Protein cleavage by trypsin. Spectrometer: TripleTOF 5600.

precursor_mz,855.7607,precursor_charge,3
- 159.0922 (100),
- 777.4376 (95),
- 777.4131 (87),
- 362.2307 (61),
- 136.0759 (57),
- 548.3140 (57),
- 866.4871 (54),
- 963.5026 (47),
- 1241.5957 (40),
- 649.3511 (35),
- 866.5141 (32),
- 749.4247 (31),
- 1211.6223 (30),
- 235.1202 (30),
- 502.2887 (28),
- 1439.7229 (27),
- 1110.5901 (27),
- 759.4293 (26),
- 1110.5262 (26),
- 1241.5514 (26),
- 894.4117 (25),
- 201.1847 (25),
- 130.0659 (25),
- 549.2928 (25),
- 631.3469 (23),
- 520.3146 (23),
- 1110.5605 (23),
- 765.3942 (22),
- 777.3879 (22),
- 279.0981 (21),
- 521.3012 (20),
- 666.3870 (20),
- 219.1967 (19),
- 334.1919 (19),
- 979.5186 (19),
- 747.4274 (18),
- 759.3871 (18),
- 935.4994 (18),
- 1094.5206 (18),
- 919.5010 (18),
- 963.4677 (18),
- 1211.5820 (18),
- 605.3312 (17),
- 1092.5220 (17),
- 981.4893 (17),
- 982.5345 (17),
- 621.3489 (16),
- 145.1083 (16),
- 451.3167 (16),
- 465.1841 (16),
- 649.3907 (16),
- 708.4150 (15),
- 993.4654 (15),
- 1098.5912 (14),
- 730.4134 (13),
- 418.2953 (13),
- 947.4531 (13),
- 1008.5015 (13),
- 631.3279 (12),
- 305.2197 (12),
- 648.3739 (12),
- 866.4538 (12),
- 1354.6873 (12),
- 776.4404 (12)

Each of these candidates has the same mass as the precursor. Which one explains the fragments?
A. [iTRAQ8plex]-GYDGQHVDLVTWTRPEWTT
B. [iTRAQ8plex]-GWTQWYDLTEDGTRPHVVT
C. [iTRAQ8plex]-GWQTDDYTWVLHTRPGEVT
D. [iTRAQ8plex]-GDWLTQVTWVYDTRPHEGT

Option B, [iTRAQ8plex]-GWTQWYDLTEDGTRPHVVT. The matched b and y ions number 2 for A, 12 for B, 4 for C and 1 for D.

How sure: firm, 99%
Matched peaks:
mz,ion
708.4150,y6
866.4871,y8
1110.5605,y10
1211.5820,y11
1439.7229,y13
362.2307,b1
548.3140,b2
649.3511,b3
777.4131,b4
963.5026,b5
1241.5957,b7
1354.6873,b8
1092.5220,y10-H2O
631.3469,b3-H2O
520.3146,a2
749.4247,a4
235.1202,internal-PH
279.0981,internal-YD
136.0759,imm(Y)
159.0922,imm(W)